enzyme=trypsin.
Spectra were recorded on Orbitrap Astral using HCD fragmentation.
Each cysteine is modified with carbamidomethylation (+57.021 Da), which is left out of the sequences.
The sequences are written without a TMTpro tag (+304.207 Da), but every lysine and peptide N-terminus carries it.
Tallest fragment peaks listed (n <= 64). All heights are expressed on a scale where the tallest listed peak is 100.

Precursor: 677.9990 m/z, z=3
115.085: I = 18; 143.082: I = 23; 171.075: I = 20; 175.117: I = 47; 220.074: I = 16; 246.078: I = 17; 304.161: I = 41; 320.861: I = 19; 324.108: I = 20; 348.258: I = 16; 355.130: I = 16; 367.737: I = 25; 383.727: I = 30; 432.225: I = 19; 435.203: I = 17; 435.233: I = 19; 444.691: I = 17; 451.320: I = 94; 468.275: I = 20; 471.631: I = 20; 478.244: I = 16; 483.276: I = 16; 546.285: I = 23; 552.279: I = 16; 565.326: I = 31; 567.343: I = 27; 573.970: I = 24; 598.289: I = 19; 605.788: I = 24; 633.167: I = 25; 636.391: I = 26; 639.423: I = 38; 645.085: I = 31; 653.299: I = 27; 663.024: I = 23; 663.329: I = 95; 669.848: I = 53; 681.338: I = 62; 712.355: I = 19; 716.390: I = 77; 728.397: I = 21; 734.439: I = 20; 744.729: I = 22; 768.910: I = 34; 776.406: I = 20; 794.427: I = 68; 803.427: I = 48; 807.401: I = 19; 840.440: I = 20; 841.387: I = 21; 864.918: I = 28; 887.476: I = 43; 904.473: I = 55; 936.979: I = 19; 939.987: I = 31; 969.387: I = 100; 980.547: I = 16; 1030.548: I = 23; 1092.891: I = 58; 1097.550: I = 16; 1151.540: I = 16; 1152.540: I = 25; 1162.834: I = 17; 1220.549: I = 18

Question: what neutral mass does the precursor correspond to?
The calculation (m/z − 1.00728) × 3 returns 2030.975 Da.

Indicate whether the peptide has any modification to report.
Nope.

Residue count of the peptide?
The peptide is 16 residues long.

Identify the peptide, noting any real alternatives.
DSSSLSSCTSGILEER
Confidence in the match: 0.99

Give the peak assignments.
175.12 y1, 304.16 y2, 546.29 y4, 716.39 y6, 803.43 y7, 904.47 y8, 1151.54 y10, 681.34 b4, 794.43 b5, 1220.55 y11-H2O, 663.33 b4-H2O, 776.41 b5-H2O

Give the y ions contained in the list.
y1, y2, y4, y6, y7, y8 and y10.